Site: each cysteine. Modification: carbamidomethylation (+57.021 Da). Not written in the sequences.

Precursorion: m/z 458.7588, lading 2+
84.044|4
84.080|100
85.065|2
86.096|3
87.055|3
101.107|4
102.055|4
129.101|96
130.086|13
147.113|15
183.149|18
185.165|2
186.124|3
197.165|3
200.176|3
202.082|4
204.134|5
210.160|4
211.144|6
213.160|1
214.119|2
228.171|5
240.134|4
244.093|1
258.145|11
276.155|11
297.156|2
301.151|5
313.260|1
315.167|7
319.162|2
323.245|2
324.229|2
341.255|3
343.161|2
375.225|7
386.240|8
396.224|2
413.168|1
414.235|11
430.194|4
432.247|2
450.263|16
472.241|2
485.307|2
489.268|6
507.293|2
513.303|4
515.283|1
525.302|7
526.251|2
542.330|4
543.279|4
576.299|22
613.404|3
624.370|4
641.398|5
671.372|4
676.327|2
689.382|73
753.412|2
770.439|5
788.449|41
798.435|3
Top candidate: GEKVVQEK
Match confidence: 0.80
Measured neutral mass: 915.503 Da
Peak annotations:
84.044|4 [imm E-H2O]
84.080|100 [imm K-NH3]
85.065|2 [?]
86.096|3 [?]
87.055|3 [?]
101.107|4 [imm K]
102.055|4 [imm E]
129.101|96 [y(1)-H2O]
130.086|13 [y(1)-NH3]
147.113|15 [y(1)]
183.149|18 [?]
185.165|2 [?]
186.124|3 [?]
197.165|3 [?]
200.176|3 [?]
202.082|4 [?]
204.134|5 [?]
210.160|4 [?]
211.144|6 [?]
213.160|1 [?]
214.119|2 [?]
228.171|5 [?]
240.134|4 [?]
244.093|1 [?]
258.145|11 [y(2)-H2O]
276.155|11 [y(2)]
297.156|2 [b(3)-H2O]
301.151|5 [?]
313.260|1 [?]
315.167|7 [b(3)]
319.162|2 [?]
323.245|2 [?]
324.229|2 [?]
341.255|3 [?]
343.161|2 [?]
375.225|7 [?]
386.240|8 [a(4)]
396.224|2 [b(4)-H2O]
413.168|1 [?]
414.235|11 [b(4)]
430.194|4 [?]
432.247|2 [?]
450.263|16 [?]
472.241|2 [?]
485.307|2 [a(5)]
489.268|6 [?]
507.293|2 [?]
513.303|4 [b(5)]
515.283|1 [?]
525.302|7 [?]
526.251|2 [?]
542.330|4 [?]
543.279|4 [?]
576.299|22 [?]
613.404|3 [?]
624.370|4 [?]
641.398|5 [?]
671.372|4 [?]
676.327|2 [?]
689.382|73 [?]
753.412|2 [?]
770.439|5 [?]
788.449|41 [?]
798.435|3 [?]

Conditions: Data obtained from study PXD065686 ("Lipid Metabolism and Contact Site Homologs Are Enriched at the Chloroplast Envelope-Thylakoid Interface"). organism=Lathyrus oleraceus. Conditions of this sample: material: chloroplast membrane fraction; extract: sucrose gradient membrane fraction, in-gel tryptic digest. Protein cleavage by trypsin. Tandem mass spectra were obtained on Orbitrap Eclipse.